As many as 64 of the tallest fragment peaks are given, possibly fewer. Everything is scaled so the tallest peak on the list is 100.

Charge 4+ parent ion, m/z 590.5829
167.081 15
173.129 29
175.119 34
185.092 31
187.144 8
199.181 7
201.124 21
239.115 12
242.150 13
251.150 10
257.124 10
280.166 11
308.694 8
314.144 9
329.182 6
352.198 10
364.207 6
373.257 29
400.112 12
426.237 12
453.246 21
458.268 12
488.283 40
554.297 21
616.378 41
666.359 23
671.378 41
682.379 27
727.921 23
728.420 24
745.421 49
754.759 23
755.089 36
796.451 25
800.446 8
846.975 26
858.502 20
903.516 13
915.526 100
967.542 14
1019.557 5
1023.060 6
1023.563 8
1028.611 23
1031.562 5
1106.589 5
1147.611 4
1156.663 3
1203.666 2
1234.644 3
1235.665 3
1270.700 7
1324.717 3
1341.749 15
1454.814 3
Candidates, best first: {"PSLQQITHIANQLGLEKDVVR": 0.99}
Molecular formula: C103H175N31O32
Monoisotopic mass: 2358.3019 Da
Share of listed intensity explained: 90%
Bonds covered: 17 of 20
Observed mass: 2358.302 Da
Fragment ions: {"915.53": "y8", "745.42": "y6", "616.38": "y5", "671.38": "y12++", "488.28": "y4", "755.09": "y20+++ 13C", "175.12": "y1", "185.09": "b2", "173.13": "int. SL-CO", "373.26": "y3", "846.98": "y15++", "796.45": "y14++", "728.42": "y13++ 13C", "1028.61": "y9", "754.76": "y20+++", "666.36": "b12++", "727.92": "y13++", "201.12": "int. SL", "453.25": "b8++", "554.30": "b5", "858.50": "y7", "1341.75": "y12", "167.08": "b2-H2O", "967.54": "y17++", "242.15": "int. LQ", "903.52": "y16++", "458.27": "y8++", "426.24": "b4", "239.12": "int. TH", "280.17": "b3-H2O", "257.12": "int. QQ", "251.15": "int. HI", "352.20": "int. ITH", "314.14": "int. ANQ", "308.69": "y5++", "1023.56": "y18-NH3++ 13C", "329.18": "int. SLQ", "364.21": "y6-H2O++", "1023.06": "y18-NH3++", "1156.66": "y10", "1324.72": "y12-NH3"}

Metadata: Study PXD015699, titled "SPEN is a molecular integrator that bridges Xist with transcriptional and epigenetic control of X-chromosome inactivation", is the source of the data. The sample is from Mus musculus. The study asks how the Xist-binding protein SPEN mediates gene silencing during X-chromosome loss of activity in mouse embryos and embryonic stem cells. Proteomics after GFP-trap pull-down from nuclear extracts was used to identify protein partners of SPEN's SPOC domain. Conditions of this sample: material: nuclear extract; extract: GFP-trap immunoprecipitate. Proteins were cut into peptides with trypsin. The fragmentation method was HCD, and the measurements were made on Q Exactive HF-X.